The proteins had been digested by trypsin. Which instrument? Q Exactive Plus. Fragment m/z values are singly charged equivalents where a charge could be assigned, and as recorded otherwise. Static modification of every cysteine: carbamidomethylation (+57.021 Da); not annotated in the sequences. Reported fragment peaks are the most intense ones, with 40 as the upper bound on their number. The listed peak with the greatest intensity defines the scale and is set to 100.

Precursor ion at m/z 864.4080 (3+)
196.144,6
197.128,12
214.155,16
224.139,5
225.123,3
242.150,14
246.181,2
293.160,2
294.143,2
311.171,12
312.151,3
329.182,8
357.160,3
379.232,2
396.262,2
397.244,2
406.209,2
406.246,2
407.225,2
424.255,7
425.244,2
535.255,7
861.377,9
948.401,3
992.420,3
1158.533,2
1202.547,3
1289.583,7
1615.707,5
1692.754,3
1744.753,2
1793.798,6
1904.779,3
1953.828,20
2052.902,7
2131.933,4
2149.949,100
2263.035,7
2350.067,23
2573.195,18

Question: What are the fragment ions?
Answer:
246.18 → y2
406.21 → y3
535.26 → y4
861.38 → y7
992.42 → y8
1202.55 → y10
1692.75 → y14
1793.80 → y15
1953.83 → y16
2052.90 → y17
2149.95 → y18
2263.04 → y19
2350.07 → y20
242.15 → b2
329.18 → b3
2131.93 → y18-H2O
224.14 → b2-H2O
225.12 → b2-NH3
311.17 → b3-H2O
424.26 → b4-H2O
425.24 → b4-NH3
214.16 → a2
197.13 → internal PV
357.16 → internal PVC
397.24 → internal SLPV

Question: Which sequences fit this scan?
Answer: QLSLPVCTSCSRPIMPNDECVK
Confidence in the match: 99%
Close rivals: none in contention

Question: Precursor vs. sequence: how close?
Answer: By calculation the m/z is 864.4077, which means an error of +0.4 ppm.

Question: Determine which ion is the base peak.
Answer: You are looking at y18 at m/z 2149.949, which corresponds to the last 18 residues (PVCTSCSRPIMPNDECVK), charge 1+.

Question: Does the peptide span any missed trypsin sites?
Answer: Zero missed sites.